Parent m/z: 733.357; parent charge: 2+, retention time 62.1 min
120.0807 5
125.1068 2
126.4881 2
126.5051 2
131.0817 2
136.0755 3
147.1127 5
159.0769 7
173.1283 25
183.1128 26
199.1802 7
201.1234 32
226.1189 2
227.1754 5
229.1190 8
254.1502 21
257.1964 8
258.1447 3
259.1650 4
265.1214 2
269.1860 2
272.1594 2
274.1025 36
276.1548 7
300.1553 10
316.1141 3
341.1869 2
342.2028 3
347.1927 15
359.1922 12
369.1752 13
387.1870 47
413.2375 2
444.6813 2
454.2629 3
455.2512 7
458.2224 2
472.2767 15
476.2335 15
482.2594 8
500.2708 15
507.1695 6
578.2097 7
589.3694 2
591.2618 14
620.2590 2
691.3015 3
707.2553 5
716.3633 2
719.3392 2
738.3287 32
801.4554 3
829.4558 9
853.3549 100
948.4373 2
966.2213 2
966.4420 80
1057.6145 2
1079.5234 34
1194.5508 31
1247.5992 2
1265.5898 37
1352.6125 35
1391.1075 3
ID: ISADLIDFDEAEK, 0.99
Chemical formula: C64H100N14O25
Explained intensity: 90%
Backbone bonds with an ion: 12 of 12
Observed mass: 1464.699 Da
Interpreted peaks:
120.0807 5 Imm-F
125.1068 2 n/a
126.4881 2 n/a
126.5051 2 n/a
131.0817 2 int. SA-CO
136.0755 3 n/a
147.1127 5 y1
159.0769 7 int. SA
173.1283 25 a2
183.1128 26 b2-H2O
199.1802 7 int. LI-CO
201.1234 32 b2
226.1189 2 n/a
227.1754 5 int. LI
229.1190 8 int. DL
254.1502 21 b3-H2O
257.1964 8 n/a
258.1447 3 y2-H2O
259.1650 4 n/a
265.1214 2 n/a
269.1860 2 n/a
272.1594 2 b3
274.1025 36 int. SAD
276.1548 7 y2
300.1553 10 int. ADL
316.1141 3 int. DEA
341.1869 2 n/a
342.2028 3 int. DLI
347.1927 15 y3
359.1922 12 a4
369.1752 13 b4-H2O
387.1870 47 b4
413.2375 2 int. ADLI
444.6813 2 n/a
454.2629 3 n/a
455.2512 7 n/a
458.2224 2 y4-H2O
472.2767 15 a5
476.2335 15 y4
482.2594 8 b5-H2O
500.2708 15 b5
507.1695 6 int. DFDE
578.2097 7 n/a
589.3694 2 n/a
591.2618 14 y5
620.2590 2 n/a
691.3015 3 n/a
707.2553 5 n/a
716.3633 2 n/a
719.3392 2 n/a
738.3287 32 y6
801.4554 3 n/a
829.4558 9 n/a
853.3549 100 y7
948.4373 2 y8-H2O
966.2213 2 n/a
966.4420 80 y8
1057.6145 2 n/a
1079.5234 34 y9
1194.5508 31 y10
1247.5992 2 n/a
1265.5898 37 y11
1352.6125 35 y12
1391.1075 3 n/a

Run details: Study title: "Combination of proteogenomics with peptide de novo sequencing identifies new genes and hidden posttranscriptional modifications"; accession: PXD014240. Species: Sordaria macrospora. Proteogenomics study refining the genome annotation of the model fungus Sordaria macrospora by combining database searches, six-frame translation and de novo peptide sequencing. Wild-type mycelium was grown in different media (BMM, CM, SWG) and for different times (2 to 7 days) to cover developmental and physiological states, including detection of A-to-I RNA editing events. Experimental condition: strain: R19027 (wild type); genotype: wild type; genome: PRJNA391581; material: mycelium; time: 7 days; medium: BMM liquid medium; method: trypsin digestion, pH 8. Enzyme used for proteolysis: trypsin.